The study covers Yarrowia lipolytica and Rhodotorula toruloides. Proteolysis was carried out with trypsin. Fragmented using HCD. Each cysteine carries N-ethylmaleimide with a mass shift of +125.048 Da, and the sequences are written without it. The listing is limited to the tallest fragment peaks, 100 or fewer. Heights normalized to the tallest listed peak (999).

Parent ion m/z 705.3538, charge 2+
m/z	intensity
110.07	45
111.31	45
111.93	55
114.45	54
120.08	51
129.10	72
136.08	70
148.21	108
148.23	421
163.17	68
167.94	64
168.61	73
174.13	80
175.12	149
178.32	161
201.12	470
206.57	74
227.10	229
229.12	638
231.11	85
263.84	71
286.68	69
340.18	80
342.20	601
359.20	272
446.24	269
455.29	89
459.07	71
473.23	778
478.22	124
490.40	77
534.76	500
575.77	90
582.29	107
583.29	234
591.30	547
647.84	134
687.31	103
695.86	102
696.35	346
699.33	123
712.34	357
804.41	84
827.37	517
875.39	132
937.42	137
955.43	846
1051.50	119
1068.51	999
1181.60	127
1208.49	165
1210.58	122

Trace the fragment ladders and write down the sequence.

Given a precursor m/z of 705.3538 and a charge of 2+, the neutral mass equals 1408.693 Da.

For the y series, read from the C-terminus and start from water plus a proton (19.018):
y1 175.12: +156.10 = R
y3 359.20: +184.08 = a gap, perhaps P + S
y4 446.24: +87.04 = S
y5 583.29: +137.05 = H
y6 712.34: +129.05 = E
y7 827.37: +115.03 = D
y8 955.43: +128.06 = Q
y9 1068.51: +113.08 = L/I
y10 1181.60: +113.09 = L/I
From the last y ion up to MH+: 228.10 = a gap, perhaps D + L/I, or E + V, or M + P, or N + N

From the N-terminus, the b series, with one proton (1.007) as its origin:
b2 229.12: +228.11 = a gap, perhaps D + L/I, or E + V, or M + P
b3 342.20: +113.08 = L/I
b4 455.29: +113.09 = L/I
b? 1051.50: +596.21 = unidentified residues
Last b ion to whole peptide (MH+, less water): 340.19 = unidentified residues

That gives [228.11]LLQDEHS[184.08]R; these steps do not settle the rest. Leu and Ile weigh the same, so both are written L.

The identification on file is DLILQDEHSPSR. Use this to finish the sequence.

DL accounts for the 228.11 gap (calc. 228.111).
PS accounts for the 184.08 gap (calc. 184.085).
The peptide's calculated mass is 1408.695 Da.

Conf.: near certain
Annotated peaks:
110.07: immonium H
175.12: y1
201.12: a2
229.12: b2
342.20: b3
359.20: y3
446.24: y4
455.29: b4
478.22: y8^2+
534.76: y9^2+
582.29: y10-18^2+
583.29: y5
591.30: y10^2+
647.84: y11^2+
696.35: parent-18^2+
712.34: y6
827.37: y7
937.42: y8-18
955.43: y8
1051.50: b9
1068.51: y9
1181.60: y10